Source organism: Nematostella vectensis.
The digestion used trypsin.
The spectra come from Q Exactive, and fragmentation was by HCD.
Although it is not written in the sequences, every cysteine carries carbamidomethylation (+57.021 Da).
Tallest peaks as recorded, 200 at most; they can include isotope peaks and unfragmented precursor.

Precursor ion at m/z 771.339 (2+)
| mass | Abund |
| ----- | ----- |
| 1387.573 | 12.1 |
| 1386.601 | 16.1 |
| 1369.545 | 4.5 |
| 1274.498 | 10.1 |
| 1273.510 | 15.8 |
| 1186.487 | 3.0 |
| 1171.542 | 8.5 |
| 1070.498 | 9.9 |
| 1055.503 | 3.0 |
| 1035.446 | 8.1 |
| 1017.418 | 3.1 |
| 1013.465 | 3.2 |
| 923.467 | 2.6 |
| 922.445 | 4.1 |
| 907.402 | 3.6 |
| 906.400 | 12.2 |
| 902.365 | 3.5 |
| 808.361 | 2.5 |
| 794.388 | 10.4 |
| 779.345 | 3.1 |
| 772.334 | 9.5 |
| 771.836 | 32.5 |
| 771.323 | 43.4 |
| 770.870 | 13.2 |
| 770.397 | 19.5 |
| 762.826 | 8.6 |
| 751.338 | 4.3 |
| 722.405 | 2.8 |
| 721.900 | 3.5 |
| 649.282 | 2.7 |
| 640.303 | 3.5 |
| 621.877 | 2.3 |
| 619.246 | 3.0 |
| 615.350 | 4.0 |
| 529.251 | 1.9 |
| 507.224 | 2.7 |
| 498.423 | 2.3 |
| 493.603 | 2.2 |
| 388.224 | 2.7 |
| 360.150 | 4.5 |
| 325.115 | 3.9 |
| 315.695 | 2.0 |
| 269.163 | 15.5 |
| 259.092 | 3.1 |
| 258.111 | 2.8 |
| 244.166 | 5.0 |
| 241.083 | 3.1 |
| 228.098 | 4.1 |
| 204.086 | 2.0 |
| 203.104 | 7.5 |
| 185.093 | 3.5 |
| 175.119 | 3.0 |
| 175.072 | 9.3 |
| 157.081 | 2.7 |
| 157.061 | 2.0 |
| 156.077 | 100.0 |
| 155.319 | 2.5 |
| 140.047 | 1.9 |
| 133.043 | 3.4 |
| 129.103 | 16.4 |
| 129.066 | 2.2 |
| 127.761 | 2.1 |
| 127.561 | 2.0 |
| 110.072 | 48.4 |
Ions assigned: 156.077 y1; 269.163 y2; 640.303 y5; 906.400 y7; 1035.446 y8; 175.072 b2; 360.150 b4; 507.224 b5; 902.365 b8; 1273.510 b11; 1386.601 b12; 751.338 y6-H2O; 1017.418 y8-H2O; 157.061 b2-H2O; 228.098 b3-H2O; 619.246 b6-NH3; 1369.545 b12-NH3; 762.826 p-NH3 2+; 110.072 immonium H; 157.081 y1 isotope; 907.402 y7 isotope
Possible peptides:
- SSANFEHENQELH - 0.99
Mods: none; Molecular formula: C64H92N20O25; Monoisotopic mass: 1540.6542 Da; Explained intensity: 49%; Bonds covered: 7 of 12; From protein: CEP250 coiled coil domain-containing protein (NEMVEDRAFT_v1g165346, A7S1K9); Organism: Nematostella vectensis; Precursor neutral mass: 1540.663 Da; Specificity: one end was not made by the enzyme